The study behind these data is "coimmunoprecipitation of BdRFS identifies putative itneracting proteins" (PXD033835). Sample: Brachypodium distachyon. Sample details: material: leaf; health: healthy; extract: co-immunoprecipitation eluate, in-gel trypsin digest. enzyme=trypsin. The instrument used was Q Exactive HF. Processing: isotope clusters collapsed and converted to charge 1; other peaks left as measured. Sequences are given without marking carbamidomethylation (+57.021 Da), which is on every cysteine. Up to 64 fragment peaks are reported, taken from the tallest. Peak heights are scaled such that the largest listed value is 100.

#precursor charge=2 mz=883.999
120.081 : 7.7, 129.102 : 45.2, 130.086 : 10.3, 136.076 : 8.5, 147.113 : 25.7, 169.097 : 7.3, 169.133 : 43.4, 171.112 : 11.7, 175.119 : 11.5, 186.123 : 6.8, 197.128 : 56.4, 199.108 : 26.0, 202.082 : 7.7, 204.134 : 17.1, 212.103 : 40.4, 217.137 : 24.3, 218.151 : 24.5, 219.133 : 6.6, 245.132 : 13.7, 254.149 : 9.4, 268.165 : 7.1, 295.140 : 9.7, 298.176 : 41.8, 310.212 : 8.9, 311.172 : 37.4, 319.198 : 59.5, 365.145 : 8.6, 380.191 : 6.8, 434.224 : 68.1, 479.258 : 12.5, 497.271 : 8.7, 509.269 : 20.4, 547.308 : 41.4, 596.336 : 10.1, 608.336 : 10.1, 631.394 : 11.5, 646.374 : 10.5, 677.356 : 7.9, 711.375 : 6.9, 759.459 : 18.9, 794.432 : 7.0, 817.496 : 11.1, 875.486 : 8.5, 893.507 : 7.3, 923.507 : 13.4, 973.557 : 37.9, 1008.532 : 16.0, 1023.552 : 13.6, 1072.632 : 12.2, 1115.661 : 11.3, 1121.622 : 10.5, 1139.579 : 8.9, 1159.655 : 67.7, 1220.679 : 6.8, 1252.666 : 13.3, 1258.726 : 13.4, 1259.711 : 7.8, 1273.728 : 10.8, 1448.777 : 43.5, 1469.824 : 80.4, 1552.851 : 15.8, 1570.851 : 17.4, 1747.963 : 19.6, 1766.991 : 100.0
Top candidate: VPTPNVSVVDLVIN[+0.9840]TAK
Chance of being right: 99%
Formula: C79H135N19O26; Calculated monoisotopic mass: 1765.9826 Da; Share of listed intensity explained: 78%; Neutral mass: 1765.983 Da; Residues whose order the peaks leave open: V1-P2, P4-N5
Peak identities:
  129.102 y1-H2O
  130.086 y1-NH3
  147.113 y1
  169.133 a2
  171.112 internal PT-CO
  197.128 b2
  199.108 internal PT
  212.103 internal PN
  218.151 y2
  298.176 b3
  311.172 internal PNV
  319.198 y3
  434.224 y4
  497.271 internal PNVSV
  509.269 b5
  547.308 y5
  596.336 internal PNVSVV
  608.336 b6
  646.374 y6
  677.356 b7-H2O
  759.459 y7
  794.432 b8
  875.486 precursor-NH3^2+
  893.507 b9
  973.557 y9
  1008.532 b10
  1072.632 y10
  1121.622 b11
  1159.655 y11
  1220.679 b12
  1258.726 y12
  1448.777 b14
  1469.824 y14
  1552.851 y15-H2O
  1570.851 y15
  1766.991 precursor